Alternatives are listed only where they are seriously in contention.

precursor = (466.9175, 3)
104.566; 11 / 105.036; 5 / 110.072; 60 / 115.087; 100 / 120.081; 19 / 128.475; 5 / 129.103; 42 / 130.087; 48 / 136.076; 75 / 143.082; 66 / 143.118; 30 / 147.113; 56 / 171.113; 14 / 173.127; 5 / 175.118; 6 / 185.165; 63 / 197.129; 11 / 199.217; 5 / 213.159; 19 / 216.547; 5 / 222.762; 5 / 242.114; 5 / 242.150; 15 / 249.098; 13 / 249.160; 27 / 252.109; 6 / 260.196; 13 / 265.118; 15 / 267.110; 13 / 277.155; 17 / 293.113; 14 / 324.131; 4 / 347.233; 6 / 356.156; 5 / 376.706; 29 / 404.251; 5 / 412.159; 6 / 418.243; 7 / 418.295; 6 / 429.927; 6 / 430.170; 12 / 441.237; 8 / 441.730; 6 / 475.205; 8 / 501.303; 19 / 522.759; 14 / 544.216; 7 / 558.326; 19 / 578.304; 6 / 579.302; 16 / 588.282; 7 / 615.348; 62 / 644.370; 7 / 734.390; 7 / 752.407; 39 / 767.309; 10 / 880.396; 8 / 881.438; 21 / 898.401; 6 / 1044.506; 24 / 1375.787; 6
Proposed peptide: AAVIYEHGGPGSIK
Confidence in the match: 99%
Calculated mass: 1397.7303 Da | Bonds covered: 11 of 13 | Protein: Chlorophyll synthesis pathway protein BchC (L490_0932, A0ABR4RH52) | Location: 3-16 | Protein's organism: Bordetella bronchiseptica | Neutral mass: 1397.731 Da
Peak annotations: 110.072: immonium H, 115.087: a2, 129.103: y1-H2O, 130.087: y1-NH3, 136.076: immonium Y, 143.082: b2, 143.118: int(AV-CO), 147.113: y1, 171.113: int(AV), 185.165: int(VI-CO), 213.159: int(VI), 242.114: int(PGS), 242.150: b3, 249.098: int(EH-H2O), 249.160: int(IY-CO), 252.109: int(HGG), 260.196: y2, 265.118: int(YE-CO), 267.110: int(EH), 277.155: int(IY), 293.113: int(YE), 324.131: int(EHG), 347.233: y3, 376.706: y8^2, 404.251: y4, 412.159: int(YEH-H2O), 430.170: int(YEH), 501.303: y5, 522.759: y10^2, 558.326: y6, 579.302: y11^2, 615.348: y7, 734.390: y8-H2O, 752.407: y8, 1044.506: y10

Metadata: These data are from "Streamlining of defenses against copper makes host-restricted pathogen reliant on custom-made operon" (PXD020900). Source species: Bordetella bronchiseptica. Sample details: material: cells; medium: Stainer-Scholte medium. The peptides result from digestion with trypsin. Spectrometer: Q Exactive.